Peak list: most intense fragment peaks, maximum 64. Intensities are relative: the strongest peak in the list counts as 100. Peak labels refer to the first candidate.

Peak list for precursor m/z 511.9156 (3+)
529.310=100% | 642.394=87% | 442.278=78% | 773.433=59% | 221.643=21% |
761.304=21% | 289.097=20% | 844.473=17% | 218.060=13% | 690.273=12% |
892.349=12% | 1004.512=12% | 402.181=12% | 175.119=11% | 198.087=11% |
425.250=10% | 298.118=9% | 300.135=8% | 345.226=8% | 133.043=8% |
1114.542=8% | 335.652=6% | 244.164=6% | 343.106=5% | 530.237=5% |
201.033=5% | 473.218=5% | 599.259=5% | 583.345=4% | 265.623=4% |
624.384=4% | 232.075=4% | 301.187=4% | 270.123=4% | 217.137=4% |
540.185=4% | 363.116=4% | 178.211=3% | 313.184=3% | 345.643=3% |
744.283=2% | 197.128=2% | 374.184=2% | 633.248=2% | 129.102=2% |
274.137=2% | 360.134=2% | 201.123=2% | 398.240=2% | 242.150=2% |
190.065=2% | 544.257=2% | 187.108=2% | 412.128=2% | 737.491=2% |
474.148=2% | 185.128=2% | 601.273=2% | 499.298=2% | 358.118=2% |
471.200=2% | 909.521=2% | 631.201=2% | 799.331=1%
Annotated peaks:
  133.043 immonium C(cam)
  175.119 y1
  185.128 internal AL
  190.065 a2
  201.123 internal LS
  218.060 b2
  221.643 y4^2+
  232.075 internal C[+57.0215]A
  242.150 internal LQ
  289.097 b3
  313.184 y6-NH3^2+
  345.226 y3
  360.134 internal QC[+57.0215]A
  363.116 internal C[+57.0215]AM
  374.184 a4
  402.181 b4
  425.250 y4-NH3
  442.278 y4
  473.218 internal C[+57.0215]ALQ
  529.310 y5
  530.237 b5
  624.384 y6-H2O
  642.394 y6
  690.273 b6
  744.283 b7-NH3
  761.304 b7
  773.433 y7
  844.473 y8
  892.349 b8
  1004.512 y9
  1114.542 y10-H2O
Proposed peptide: GC[+57.0215]ALQC[+57.0215]AMLSPAVR
How sure: firm
Modified residues: carbamidomethylation on C2 and carbamidomethylation on C6
Elemental formula: C62H108N20O19S3
Calculated mass: 1532.7262 Da
Mass error: -0.8 ppm
Share of listed intensity explained: 83%
Bonds covered: 11 of 13

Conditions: Species listed for the study: Spodoptera frugiperda and Trichoplusia ni. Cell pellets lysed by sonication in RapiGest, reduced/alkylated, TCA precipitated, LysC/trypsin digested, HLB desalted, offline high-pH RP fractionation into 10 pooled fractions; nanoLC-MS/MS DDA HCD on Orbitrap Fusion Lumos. Conditions of this sample: strain: High Five; material: cells; extract: tryptic peptides, high pH reversed-phase prefractionated; method: MaxQuant Andromeda peak list, HCD FTMS. Digestion protease: trypsin. Fragment peaks have been charge-reduced to 1+ wherever their charge could be determined.